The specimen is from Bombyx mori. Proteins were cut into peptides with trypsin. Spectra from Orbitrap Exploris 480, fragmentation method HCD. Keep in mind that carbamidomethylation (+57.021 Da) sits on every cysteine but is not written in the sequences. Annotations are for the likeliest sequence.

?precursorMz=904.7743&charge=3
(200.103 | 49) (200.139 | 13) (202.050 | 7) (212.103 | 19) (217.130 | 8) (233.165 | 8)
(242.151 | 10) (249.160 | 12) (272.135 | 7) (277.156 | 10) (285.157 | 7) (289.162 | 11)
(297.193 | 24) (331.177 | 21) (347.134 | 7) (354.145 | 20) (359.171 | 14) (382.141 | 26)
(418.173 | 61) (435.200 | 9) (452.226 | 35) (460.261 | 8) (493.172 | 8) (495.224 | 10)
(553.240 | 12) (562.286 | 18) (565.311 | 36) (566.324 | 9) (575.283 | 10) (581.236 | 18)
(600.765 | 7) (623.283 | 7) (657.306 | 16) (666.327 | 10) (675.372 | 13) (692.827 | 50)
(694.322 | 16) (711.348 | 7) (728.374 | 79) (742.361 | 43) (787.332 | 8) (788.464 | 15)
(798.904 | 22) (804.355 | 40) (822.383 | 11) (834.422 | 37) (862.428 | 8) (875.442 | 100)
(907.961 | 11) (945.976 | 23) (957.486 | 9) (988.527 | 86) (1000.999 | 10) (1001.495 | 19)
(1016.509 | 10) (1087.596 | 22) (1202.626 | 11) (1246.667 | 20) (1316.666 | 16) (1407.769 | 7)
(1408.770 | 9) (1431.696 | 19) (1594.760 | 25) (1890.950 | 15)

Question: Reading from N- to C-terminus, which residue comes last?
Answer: Arginine [R].

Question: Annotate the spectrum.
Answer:
y2 289.162
y3 452.226
y4 565.311
y5 728.374
y6 875.442
y7 988.527
y8 1087.596
y9 1202.626
y10 1316.666
y11 1431.696
y12 1594.760
y15 1890.950
y15++ 945.976
b2 200.103
b3 418.173
b4 581.236
b5 694.322
b6 822.383
y2-NH3 272.135
y3-NH3 435.200
y5-NH3 711.348
y16-H2O++ 1000.999
y16-NH3++ 1001.495
a4 553.240
a5 666.327
int(AK) 200.139
int(LQ) 242.151
int(YL-CO) 249.160
int(YL) 277.156
int(PAK) 297.193
int(QW(+31.99)) 347.134
int(W(+31.99)Y-CO) 354.145
int(W(+31.99)Y) 382.141
int(W(+31.99)YL) 495.224
int(PAKYD) 575.283
int(QW(+31.99)YL) 623.283

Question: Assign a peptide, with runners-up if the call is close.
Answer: AQW(+31.99)YLQPAKYDNDVLFYIYNR
Est. probability: 90%